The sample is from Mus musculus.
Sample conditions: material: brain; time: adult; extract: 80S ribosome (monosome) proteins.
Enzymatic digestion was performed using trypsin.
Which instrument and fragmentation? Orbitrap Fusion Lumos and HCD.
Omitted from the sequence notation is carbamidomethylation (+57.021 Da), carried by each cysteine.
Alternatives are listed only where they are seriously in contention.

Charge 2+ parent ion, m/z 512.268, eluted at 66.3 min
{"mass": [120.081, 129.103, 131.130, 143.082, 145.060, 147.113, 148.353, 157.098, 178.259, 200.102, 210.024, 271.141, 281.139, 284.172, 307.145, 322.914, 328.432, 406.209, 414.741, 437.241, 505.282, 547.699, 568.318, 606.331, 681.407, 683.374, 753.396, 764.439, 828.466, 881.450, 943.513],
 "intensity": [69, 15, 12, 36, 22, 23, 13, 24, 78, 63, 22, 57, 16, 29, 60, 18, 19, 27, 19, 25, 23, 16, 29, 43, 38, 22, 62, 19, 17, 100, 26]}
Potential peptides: {"(carb)-VGAFTVVCK": "highly likely, 90%"}
Modifications: carbamylation on the N-terminus; Calculated monoisotopic mass: 1022.5219 Da; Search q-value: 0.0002; Species: Mus musculus; Precursor neutral mass: 1022.521 Da; Order not fixed by the main ion series: none
Fragment assignments:
120.081	imm F
129.103	y1-18
143.082	b1
147.113	y1
200.102	b2
271.141	b3
307.145	y2
406.209	y3
505.282	y4
606.331	y5
753.396	y6
881.450	y8